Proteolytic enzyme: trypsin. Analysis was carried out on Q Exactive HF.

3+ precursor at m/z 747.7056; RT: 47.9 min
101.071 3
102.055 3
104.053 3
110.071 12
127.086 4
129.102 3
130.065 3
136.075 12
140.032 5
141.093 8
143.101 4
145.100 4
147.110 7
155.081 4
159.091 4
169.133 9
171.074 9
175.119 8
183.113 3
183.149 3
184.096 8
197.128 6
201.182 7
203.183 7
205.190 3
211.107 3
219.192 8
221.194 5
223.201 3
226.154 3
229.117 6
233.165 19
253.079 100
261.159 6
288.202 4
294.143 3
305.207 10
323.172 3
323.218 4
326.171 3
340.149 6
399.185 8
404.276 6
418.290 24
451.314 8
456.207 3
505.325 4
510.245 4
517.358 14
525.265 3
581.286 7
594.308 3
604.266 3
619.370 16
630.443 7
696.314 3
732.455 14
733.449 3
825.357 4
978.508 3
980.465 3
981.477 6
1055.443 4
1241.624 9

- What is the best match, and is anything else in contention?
  - (itraq8)-LSNIPVEETEEDAGFMR [near certain, 99%]

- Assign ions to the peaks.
  102.055 is immonium E; 104.053 is immonium M; 175.119 is y1; 340.149 is y6-NH3(2+); 418.290 is b1; 505.325 is b2; 510.245 is y4; 581.286 is y5; 619.370 is b3; 696.314 is y6; 732.455 is b4; 825.357 is y7; 1055.443 is y9

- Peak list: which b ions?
  b1, b2, b3 and b4.

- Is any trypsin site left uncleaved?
  No, none.

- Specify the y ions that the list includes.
  y1, y4, y5, y6, y7 and y9.

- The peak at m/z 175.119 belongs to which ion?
  Peak m/z 175.119 -> y1: the last residue (R), charge 1+.